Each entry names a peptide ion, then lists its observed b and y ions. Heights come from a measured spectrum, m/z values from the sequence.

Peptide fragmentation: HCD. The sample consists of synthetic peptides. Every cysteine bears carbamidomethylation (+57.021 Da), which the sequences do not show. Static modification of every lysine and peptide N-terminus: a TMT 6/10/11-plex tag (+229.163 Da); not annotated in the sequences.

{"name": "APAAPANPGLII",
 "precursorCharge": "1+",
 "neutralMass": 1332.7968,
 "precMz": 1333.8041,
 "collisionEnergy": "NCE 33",
 "productMz": [1202.71, 1089.63, 1033.60, 976.54, 919.52, 865.51, 822.47, 794.48, 708.42, 637.39, 626.39, 540.33, 512.34, 469.30, 398.26, 301.21, 245.19],
 "rel_int": [120, 170, 120, 100, 20, 40, 739, 250, 200, 40, 30, 999, 430, 320, 40, 410, 10],
 "annotation": ["b(11)", "b(10)", "y(11)", "b(9)", "b(8)", "y(9)", "b(7)", "y(8)", "b(6)", "b(5)", "y(6)", "b(4)", "y(5)", "b(3)", "b(2)", "b(1)", "y(2)"]}

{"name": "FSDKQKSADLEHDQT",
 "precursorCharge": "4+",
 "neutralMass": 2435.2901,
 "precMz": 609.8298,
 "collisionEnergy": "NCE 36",
 "productMz": [969.05, 904.53, 847.99, 773.08, 730.40, 692.06, 646.37, 620.01, 603.36, 579.30, 565.66, 527.32, 503.64, 500.21, 474.63, 468.78, 377.24, 363.15, 248.12],
 "rel_int": [110, 30, 80, 10, 300, 130, 999, 20, 210, 90, 539, 10, 30, 50, 30, 10, 20, 20, 30],
 "annotation": ["b(11)²⁺", "b(10)²⁺", "b(9)²⁺", "b(14)³⁺", "b(13)³⁺", "b(12)³⁺", "b(11)³⁺", "y(12)³⁺", "b(10)³⁺", "b(3)", "b(9)³⁺", "b(8)³⁺", "b(7)³⁺", "y(4)", "b(6)³⁺", "b(4)²⁺", "b(1)", "y(3)", "y(2)"]}

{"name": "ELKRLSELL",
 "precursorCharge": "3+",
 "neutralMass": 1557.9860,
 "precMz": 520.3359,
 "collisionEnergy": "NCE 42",
 "productMz": [730.45, 714.45, 657.91, 600.90, 593.39, 544.36, 493.33, 415.28, 359.21, 245.19, 132.10],
 "rel_int": [54, 73, 345, 309, 109, 200, 145, 999, 781, 509, 872],
 "annotation": ["y(6)", "b(8)²⁺", "b(7)²⁺", "y(8)²⁺", "b(6)²⁺", "y(7)²⁺", "b(4)²⁺", "b(3)²⁺", "b(1)", "y(2)", "y(1)"]}

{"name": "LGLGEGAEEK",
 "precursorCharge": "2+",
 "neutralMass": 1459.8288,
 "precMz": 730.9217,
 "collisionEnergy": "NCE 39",
 "productMz": [1118.59, 1085.57, 1061.57, 956.53, 948.48, 891.46, 827.48, 762.42, 756.45, 705.40, 699.42, 634.36, 570.38, 513.36, 505.32, 400.28, 376.28, 343.25],
 "rel_int": [649, 230, 150, 320, 619, 150, 240, 679, 240, 170, 509, 320, 310, 659, 619, 999, 969, 999],
 "annotation": ["y(9)", "b(9)", "y(8)", "b(8)", "y(7)", "y(6)", "b(7)", "y(5)", "b(6)", "y(4)", "b(5)", "y(3)", "b(4)", "b(3)", "y(2)", "b(2)", "y(1)", "b(1)"]}

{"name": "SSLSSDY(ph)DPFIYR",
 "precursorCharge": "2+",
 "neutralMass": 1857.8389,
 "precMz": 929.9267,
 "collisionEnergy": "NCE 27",
 "productMz": [1684.73, 1542.65, 1521.67, 1455.62, 1408.59, 1342.54, 1255.50, 1164.47, 1053.44, 1049.44, 806.41, 695.39, 691.38, 604.35, 517.32, 451.27, 404.23, 338.18, 317.20, 175.12],
 "rel_int": [10, 20, 20, 10, 30, 30, 20, 549, 50, 10, 110, 999, 10, 40, 80, 60, 40, 70, 50, 80],
 "annotation": ["b(12)", "y(12)", "b(11)", "y(11)", "b(10)", "y(10)", "y(9)", "b(8)", "y(7)", "b(7)", "b(6)", "y(5)", "b(5)", "b(4)", "b(3)", "y(3)", "b(2)", "y(2)", "b(1)", "y(1)"]}

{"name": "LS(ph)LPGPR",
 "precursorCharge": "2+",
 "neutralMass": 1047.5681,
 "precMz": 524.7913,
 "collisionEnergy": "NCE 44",
 "productMz": [539.33, 510.25, 426.25, 343.25, 329.19, 272.17, 175.12],
 "rel_int": [360, 60, 999, 579, 120, 250, 599],
 "annotation": ["y(5)", "b(2)", "y(4)", "b(1)", "y(3)", "y(2)", "y(1)"]}

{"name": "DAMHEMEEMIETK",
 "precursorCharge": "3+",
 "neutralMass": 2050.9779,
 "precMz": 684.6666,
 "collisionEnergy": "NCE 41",
 "productMz": [1239.62, 1202.50, 1108.58, 1073.46, 979.53, 944.42, 850.49, 813.38, 719.45, 684.33, 606.37, 601.75, 547.27, 537.23, 477.32, 472.71, 416.23, 407.19, 376.28, 345.20, 342.67],
 "rel_int": [20, 20, 30, 30, 50, 30, 90, 150, 200, 210, 400, 230, 889, 350, 340, 230, 290, 999, 380, 90, 629],
 "annotation": ["y(8)", "b(8)", "y(7)", "b(7)", "y(6)", "b(6)", "y(5)", "b(5)", "y(4)", "b(4)", "y(3)", "b(8)²⁺", "b(3)", "b(7)²⁺", "y(2)", "b(6)²⁺", "b(2)", "b(5)²⁺", "y(1)", "b(1)", "b(4)²⁺"]}

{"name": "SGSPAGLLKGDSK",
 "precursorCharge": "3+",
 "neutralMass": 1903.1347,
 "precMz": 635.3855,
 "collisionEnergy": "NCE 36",
 "productMz": [1275.80, 1269.79, 1105.70, 992.61, 912.54, 799.45, 794.48, 765.97, 764.94, 722.45, 721.42, 686.37, 673.92, 663.91, 638.41, 609.89, 578.33, 558.31, 553.35, 496.81, 463.31, 461.26, 376.28, 374.22, 317.20],
 "rel_int": [30, 10, 60, 150, 140, 240, 290, 110, 80, 629, 999, 210, 50, 100, 150, 70, 90, 10, 200, 220, 949, 390, 220, 100, 150],
 "annotation": ["y(8)", "b(9)", "y(6)", "y(5)", "b(8)", "b(7)", "y(12)²⁺", "y(11)²⁺", "b(12)²⁺", "y(10)²⁺", "b(11)²⁺", "b(6)", "y(9)²⁺", "b(10)²⁺", "y(8)²⁺", "y(7)²⁺", "y(3)", "b(4)", "y(6)²⁺", "y(5)²⁺", "y(2)", "b(3)", "y(1)", "b(2)", "b(1)"]}

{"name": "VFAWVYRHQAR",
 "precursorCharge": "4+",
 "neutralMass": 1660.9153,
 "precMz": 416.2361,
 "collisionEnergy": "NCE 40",
 "productMz": [733.42, 558.30, 547.34, 511.27, 476.31, 465.26, 415.72, 374.21, 334.19, 329.24, 256.14, 246.16, 175.12],
 "rel_int": [40, 100, 420, 300, 849, 380, 270, 130, 50, 999, 100, 100, 519],
 "annotation": ["b(4)", "y(8)²⁺", "b(3)", "y(4)", "b(2)", "y(7)²⁺", "y(6)²⁺", "y(3)", "y(5)²⁺", "b(1)", "y(4)²⁺", "y(2)", "y(1)"]}

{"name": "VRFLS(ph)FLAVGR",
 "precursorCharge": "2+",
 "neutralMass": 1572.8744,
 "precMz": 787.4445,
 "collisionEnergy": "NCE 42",
 "productMz": [662.40, 632.41, 515.33, 485.34, 402.25, 331.21, 329.24, 232.14, 175.12],
 "rel_int": [80, 50, 50, 150, 110, 90, 150, 130, 999],
 "annotation": ["y(6)", "b(3)", "y(5)", "b(2)", "y(4)", "y(3)", "b(1)", "y(2)", "y(1)"]}

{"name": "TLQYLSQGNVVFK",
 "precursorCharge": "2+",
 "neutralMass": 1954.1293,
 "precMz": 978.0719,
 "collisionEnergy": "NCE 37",
 "productMz": [1624.93, 1579.87, 1511.84, 1432.80, 1383.78, 1333.73, 1234.66, 1220.72, 1120.62, 1107.64, 1063.60, 1020.60, 935.54, 892.55, 848.51, 835.52, 735.42, 721.48, 622.41, 572.36, 523.34, 444.30, 376.28, 331.22],
 "rel_int": [40, 40, 40, 90, 110, 150, 290, 160, 100, 320, 130, 110, 230, 270, 490, 80, 759, 130, 450, 999, 769, 480, 579, 569],
 "annotation": ["y(12)", "b(12)", "y(11)", "b(11)", "y(10)", "b(10)", "b(9)", "y(9)", "b(8)", "y(8)", "b(7)", "y(7)", "b(6)", "y(6)", "b(5)", "y(5)", "b(4)", "y(4)", "y(3)", "b(3)", "y(2)", "b(2)", "y(1)", "b(1)"]}

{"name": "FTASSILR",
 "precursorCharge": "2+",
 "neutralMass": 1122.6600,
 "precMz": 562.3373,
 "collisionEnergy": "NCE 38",
 "productMz": [949.56, 836.47, 747.44, 723.39, 646.39, 636.36, 575.35, 549.32, 488.32, 478.29, 401.29, 377.24, 288.20, 175.12],
 "rel_int": [140, 330, 290, 719, 110, 190, 60, 140, 30, 120, 30, 220, 60, 999],
 "annotation": ["b(7)", "b(6)", "y(7)", "b(5)", "y(6)", "b(4)", "y(5)", "b(3)", "y(4)", "b(2)", "y(3)", "b(1)", "y(2)", "y(1)"]}

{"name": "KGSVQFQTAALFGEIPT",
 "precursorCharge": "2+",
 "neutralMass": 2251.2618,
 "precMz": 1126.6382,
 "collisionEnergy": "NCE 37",
 "productMz": [1476.86, 1405.82, 1334.78, 1233.74, 1105.68, 962.04, 958.61, 897.52, 869.01, 830.55, 795.47, 738.93, 731.48, 703.41, 667.90, 644.45, 587.43, 330.20, 217.12],
 "rel_int": [20, 30, 20, 40, 50, 30, 70, 40, 40, 50, 210, 999, 30, 679, 440, 10, 60, 20, 270],
 "annotation": ["b(10)", "b(9)", "b(8)", "b(7)", "b(6)", "b(14)²⁺", "b(5)", "b(13)²⁺", "b(12)²⁺", "b(4)", "b(11)²⁺", "b(10)²⁺", "b(3)", "b(9)²⁺", "b(8)²⁺", "b(2)", "b(1)", "y(3)", "y(2)"]}